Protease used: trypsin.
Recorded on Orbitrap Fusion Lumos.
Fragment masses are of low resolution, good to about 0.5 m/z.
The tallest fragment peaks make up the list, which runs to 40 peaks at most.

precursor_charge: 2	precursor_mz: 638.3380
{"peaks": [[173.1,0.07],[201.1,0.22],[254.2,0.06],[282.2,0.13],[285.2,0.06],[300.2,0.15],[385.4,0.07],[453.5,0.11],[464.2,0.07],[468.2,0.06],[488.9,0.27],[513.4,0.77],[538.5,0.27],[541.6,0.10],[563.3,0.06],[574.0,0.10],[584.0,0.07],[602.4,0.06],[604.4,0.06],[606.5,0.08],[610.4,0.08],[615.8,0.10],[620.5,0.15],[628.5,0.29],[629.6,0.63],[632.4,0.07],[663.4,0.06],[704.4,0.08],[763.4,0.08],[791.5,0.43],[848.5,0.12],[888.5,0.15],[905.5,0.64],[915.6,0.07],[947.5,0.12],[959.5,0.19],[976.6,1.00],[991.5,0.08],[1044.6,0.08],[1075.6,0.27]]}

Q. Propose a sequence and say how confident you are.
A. EAVANYDPIRK
Est. probability: 99%
Other possibilities: none

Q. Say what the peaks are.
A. y4+ at 513.4, y5+ at 628.5, y6+ at 791.5, y7+ at 905.5, y7++ at 453.5, y8+ at 976.6, y8++ at 488.9, y9+ at 1075.6, y9++ at 538.5, y10++ at 574.0, b2+ at 201.1, b3+ at 300.2, b7+ at 763.4, y2-H2O+ at 285.2, y5-H2O+ at 610.4, y7-NH3+ at 888.5, y8-NH3+ at 959.5, b3-H2O+ at 282.2, b5-NH3+ at 468.2, a2+ at 173.1, parent-H2O++ at 629.6

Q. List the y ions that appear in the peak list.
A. y4, y5, y6, y7, y8, y9 and y10.

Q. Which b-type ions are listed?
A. b2, b3 and b7.

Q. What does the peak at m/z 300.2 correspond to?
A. At m/z 300.2: b3+, corresponding to the first 3 residues (EAV), charge 1+.